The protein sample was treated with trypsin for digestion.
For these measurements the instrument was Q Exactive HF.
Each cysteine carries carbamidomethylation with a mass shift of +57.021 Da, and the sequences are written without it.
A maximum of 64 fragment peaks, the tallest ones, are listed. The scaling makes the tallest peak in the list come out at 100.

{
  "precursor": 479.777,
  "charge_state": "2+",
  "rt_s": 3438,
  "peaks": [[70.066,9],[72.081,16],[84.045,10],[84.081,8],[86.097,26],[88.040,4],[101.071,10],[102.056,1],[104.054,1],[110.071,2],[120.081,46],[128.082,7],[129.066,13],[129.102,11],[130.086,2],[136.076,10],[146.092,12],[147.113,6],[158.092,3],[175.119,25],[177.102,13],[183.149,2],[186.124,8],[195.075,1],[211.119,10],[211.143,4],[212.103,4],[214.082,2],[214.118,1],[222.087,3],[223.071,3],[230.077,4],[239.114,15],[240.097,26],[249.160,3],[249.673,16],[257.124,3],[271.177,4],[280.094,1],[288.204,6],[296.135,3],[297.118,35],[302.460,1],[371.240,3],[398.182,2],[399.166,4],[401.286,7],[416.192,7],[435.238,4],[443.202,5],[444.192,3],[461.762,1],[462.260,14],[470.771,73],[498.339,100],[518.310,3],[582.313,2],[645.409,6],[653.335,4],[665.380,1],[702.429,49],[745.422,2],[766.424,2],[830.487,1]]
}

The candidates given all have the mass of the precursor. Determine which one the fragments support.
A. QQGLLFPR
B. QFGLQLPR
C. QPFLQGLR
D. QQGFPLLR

D

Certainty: 99%
Ion assignments: 498.339: y4 | 470.771: parent-H2O^2 | 702.429: y6 | 120.081: imm. F | 297.118: b3-NH3 | 86.097: imm. L/I | 240.097: b2-NH3 | 175.119: y1 | 249.673: y4^2 | 239.114: b2-H2O | 84.045: imm. Q-NH3 | 101.071: a1 | 70.066: imm. P | 401.286: y3 | 288.204: y2 | 645.409: y5 | 443.202: b4-H2O | 653.335: b6-H2O | 271.177: y2-NH3 | 211.143: PL internal | 257.124: b2 | 444.192: b4-NH3 | 296.135: b3-H2O | 158.092: y1-NH3 | 183.149: PL-CO internal | 766.424: b7-H2O | 830.487: y7